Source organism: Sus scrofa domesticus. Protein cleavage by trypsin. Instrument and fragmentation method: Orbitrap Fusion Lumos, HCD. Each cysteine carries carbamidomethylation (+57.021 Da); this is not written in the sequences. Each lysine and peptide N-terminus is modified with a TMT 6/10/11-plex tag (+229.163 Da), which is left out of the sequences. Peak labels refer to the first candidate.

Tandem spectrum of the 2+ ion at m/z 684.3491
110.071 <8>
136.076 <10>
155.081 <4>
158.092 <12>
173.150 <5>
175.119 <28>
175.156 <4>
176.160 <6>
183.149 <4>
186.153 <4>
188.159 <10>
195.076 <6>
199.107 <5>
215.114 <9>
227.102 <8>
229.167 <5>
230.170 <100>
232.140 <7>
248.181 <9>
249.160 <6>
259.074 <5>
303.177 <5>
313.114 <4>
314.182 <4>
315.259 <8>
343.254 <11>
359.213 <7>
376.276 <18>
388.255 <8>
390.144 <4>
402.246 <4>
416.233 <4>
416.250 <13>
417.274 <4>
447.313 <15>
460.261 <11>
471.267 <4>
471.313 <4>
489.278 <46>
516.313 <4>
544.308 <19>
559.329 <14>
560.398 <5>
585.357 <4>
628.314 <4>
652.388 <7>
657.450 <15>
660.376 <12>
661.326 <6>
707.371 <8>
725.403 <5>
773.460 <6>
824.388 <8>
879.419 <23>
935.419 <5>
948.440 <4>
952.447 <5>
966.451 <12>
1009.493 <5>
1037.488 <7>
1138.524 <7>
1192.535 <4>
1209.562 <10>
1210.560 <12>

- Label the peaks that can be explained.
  {"175.119": "y1 +R", "232.140": "y2 +G", "402.246": "y4 +AV", "489.278": "y5 +S", "661.326": "y7 +GD", "824.388": "y8 +Y", "952.447": "y9 +Q", "416.250": "b1 +W", "544.308": "b2 +Q", "707.371": "b3 +Y", "879.419": "b5 +GD", "966.451": "b6 +S", "1037.488": "b7 +A", "158.092": "y1-NH3", "215.114": "y2-NH3", "314.182": "y3-NH3", "471.267": "y5-H2O", "935.419": "y9-NH3", "948.440": "b6-H2O", "388.255": "a1", "516.313": "a2", "1009.493": "a7", "136.076": "imm Y", "230.170": "tag ion"}

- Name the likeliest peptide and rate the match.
  WQYGDSAVGR
Estimated confidence: 99%
Close rivals: none

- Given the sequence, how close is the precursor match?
  Using the theoretical m/z of 684.3489, one obtains an error of +0.3 ppm.

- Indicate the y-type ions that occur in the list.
  y1, y2, y4, y5, y7, y8 and y9.

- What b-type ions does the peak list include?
  b1, b2, b3, b5, b6 and b7.

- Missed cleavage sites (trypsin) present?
  Missed cleavages: none.